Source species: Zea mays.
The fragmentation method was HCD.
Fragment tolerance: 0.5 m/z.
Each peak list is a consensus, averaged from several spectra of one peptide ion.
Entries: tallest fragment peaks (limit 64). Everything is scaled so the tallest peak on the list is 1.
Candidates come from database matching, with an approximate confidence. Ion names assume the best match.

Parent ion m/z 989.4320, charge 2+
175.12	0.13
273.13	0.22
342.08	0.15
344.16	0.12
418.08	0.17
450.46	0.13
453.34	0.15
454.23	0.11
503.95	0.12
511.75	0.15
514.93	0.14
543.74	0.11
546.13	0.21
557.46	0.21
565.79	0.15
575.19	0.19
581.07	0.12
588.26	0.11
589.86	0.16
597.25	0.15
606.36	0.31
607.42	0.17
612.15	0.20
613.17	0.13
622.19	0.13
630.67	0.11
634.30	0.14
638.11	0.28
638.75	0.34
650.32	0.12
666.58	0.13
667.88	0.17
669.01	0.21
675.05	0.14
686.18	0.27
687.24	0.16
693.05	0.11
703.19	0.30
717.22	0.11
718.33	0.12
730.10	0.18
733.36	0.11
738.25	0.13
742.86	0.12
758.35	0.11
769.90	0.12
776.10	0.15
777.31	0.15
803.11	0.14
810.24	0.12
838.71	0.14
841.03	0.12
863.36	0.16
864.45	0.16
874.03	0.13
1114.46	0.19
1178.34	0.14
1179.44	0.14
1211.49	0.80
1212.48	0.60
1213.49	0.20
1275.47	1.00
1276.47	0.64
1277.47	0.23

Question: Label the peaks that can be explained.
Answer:
175.12  y1
418.08  y4
546.13  y5
863.36  y8
1178.34  y11
589.86  y11 2+
1275.47  y12
638.75  y12 2+
273.13  b3
575.19  b6
703.19  b7
342.08  b4-H2O
686.18  b7-NH3
1276.47  y12 isotope

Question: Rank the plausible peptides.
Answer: {"GNTSSQQPPM(ox)ASTEQGEGR": "confident, 99%"}

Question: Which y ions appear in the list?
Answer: y1, y4, y5, y8, y11 and y12.